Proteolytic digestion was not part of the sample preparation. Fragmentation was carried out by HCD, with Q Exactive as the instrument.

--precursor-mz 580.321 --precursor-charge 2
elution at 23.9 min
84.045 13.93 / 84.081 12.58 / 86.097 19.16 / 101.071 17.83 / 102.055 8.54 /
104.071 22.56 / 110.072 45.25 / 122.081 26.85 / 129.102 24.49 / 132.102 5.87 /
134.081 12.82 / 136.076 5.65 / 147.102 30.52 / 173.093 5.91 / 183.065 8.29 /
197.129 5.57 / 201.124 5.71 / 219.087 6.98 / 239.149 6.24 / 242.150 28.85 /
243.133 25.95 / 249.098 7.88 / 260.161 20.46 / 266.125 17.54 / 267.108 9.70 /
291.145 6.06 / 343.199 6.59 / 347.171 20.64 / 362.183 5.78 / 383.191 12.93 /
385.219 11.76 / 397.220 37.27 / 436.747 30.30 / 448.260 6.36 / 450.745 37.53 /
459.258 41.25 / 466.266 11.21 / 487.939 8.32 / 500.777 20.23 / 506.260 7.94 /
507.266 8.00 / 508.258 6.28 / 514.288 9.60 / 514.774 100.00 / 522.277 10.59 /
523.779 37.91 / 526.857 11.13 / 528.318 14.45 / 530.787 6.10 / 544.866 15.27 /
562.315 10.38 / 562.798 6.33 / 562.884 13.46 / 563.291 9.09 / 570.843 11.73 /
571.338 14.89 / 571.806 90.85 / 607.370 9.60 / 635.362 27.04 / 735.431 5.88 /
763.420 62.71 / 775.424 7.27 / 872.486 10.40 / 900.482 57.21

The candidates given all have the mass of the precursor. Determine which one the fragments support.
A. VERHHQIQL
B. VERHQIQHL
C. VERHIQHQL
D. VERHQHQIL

C
Matching the b and y ions to the spectrum gives 10 for A, 9 for B, 13 for C and 7 for D.

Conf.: 99%
Peaks accounted for: 84.05 Imm-E-H2O | 86.10 Imm-L/I | 101.07 Imm-Q | 102.06 Imm-E | 110.07 Imm-H | 132.10 y1 | 201.12 a2 | 242.15 y2-H2O | 243.13 y2-NH3 | 260.16 y2 | 266.13 internal-QH | 385.22 b3 | 397.22 y3 | 450.75 b7++ | 466.27 y7++ | 506.26 b8-NH3++ | 507.27 y4-H2O | 514.77 b8++ | 522.28 b4 | 530.79 y8++ | 571.81 prec-NH3++ | 607.37 a5 | 635.36 b5 | 735.43 a6 | 763.42 b6 | 775.42 y6 | 872.49 a7 | 900.48 b7